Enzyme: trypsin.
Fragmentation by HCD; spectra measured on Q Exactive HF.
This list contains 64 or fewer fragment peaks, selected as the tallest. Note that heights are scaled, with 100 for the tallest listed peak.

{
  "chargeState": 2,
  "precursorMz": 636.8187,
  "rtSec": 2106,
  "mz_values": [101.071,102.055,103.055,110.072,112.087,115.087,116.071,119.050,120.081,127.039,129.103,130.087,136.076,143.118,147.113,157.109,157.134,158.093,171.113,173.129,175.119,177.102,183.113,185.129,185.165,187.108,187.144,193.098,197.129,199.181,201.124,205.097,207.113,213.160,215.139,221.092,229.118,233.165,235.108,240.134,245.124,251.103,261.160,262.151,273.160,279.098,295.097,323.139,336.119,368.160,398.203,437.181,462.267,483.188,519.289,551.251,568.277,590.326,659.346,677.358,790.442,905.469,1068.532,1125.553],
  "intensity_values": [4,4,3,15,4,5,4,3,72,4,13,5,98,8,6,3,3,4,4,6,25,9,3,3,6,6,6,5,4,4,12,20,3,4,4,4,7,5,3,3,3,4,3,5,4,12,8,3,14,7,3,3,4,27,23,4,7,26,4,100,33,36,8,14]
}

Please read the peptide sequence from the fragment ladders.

With m/z 636.8187 and charge 2+, the precursor has a neutral mass of 1271.623 Da.

y ladder, read from the C-terminal end, beginning with water plus a proton (19.018):
y1 175.119: +156.101 = R
y2 262.151: +87.032 = S
y4 462.267: +200.116 = a gap consistent with L/I + S, or T + V
y5 519.289: +57.022 = G
y6 590.326: +71.037 = A
y7 677.358: +87.032 = S
y8 790.442: +113.084 = L/I
y9 905.469: +115.027 = D
y10 1068.532: +163.063 = Y
y11 1125.553: +57.021 = G
Delta (MH+ - last y): 147.08 = F

The b series goes from the N-terminus, and its starting value is a proton (1.007):
b2 205.097: +204.090 = a gap consistent with F + G
b3 368.160: +163.063 = Y
b4 483.188: +115.028 = D

These steps get as far as FGYDLSAG[gap 200.116]SR, leaving the gaps open. I and L are not distinguished.

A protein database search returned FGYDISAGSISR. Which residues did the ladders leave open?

SI weighs 200.116, for the gap of 200.116.
Calculated mass 1271.615 Da; observed 1271.623 Da.

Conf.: 99%
Ions assigned: 175.12 y1 | 262.15 y2 | 462.27 y4 | 519.29 y5 | 590.33 y6 | 677.36 y7 | 790.44 y8 | 905.47 y9 | 1068.53 y10 | 1125.55 y11 | 205.10 b2 | 368.16 b3 | 483.19 b4 | 157.11 y1-H2O | 158.09 y1-NH3 | 245.12 y2-NH3 | 659.35 y7-H2O | 177.10 a2 | 173.13 int IS-CO | 183.11 int IS-H2O | 193.10 int GY-CO | 201.12 int IS | 221.09 int GY | 229.12 int DI | 251.10 int YD-CO | 279.10 int YD | 336.12 int GYD | 112.09 imm(R-NH3) | 120.08 imm(F) | 136.08 imm(Y)